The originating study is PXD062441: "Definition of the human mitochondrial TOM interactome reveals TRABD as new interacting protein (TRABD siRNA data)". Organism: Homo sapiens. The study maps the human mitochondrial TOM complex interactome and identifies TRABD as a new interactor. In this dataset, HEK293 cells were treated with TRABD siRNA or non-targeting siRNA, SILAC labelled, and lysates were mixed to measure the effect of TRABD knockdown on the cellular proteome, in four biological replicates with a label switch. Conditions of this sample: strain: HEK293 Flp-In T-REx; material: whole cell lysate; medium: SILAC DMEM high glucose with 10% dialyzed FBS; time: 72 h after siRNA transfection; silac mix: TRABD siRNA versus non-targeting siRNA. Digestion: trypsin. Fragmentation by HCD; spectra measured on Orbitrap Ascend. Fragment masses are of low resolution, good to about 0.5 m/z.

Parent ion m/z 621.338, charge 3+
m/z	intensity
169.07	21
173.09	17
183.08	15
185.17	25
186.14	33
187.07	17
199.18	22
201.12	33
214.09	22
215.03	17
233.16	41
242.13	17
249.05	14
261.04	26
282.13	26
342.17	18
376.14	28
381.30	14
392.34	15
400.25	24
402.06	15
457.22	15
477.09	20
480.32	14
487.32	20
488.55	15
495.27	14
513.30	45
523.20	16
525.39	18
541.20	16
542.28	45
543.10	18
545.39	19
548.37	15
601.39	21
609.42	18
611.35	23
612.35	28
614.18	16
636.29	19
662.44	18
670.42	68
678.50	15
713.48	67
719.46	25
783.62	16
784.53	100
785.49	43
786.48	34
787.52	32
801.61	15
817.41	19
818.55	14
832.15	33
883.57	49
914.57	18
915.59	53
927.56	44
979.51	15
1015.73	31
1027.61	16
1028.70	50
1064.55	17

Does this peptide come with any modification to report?
Yes (a heavy SILAC label on R16).

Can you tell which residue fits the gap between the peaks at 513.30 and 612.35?
The separation is 99.05, consistent with valine (V) at residue mass 99.07.

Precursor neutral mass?
That works out to 1860.992 Da: (m/z − 1.00728) × 3.

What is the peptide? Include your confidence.
LFDIFSQQVATVIQSR[+10.0083] 0.98

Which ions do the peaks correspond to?
185.17 [y1]; 233.16 [a2]; 376.14 [b3]; 400.25 [y3]; 513.30 [y4]; 612.35 [y5]; 614.18 [y11++]; 636.29 [b5]; 678.50 [y12-H2O++]; 713.48 [y6]; 784.53 [y7]; 785.49 [y7 iso1]; 801.61 [y14++]; 883.57 [y8]; 979.51 [b8]

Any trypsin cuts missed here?
No missed sites.

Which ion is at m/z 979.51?
The ion b8 gives the peak at m/z 979.51; it corresponds to the first 8 residues (LFDIFSQQ), charge 1+.

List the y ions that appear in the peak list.
y1, y3, y4, y5, y6, y7, y8, y11 and y14.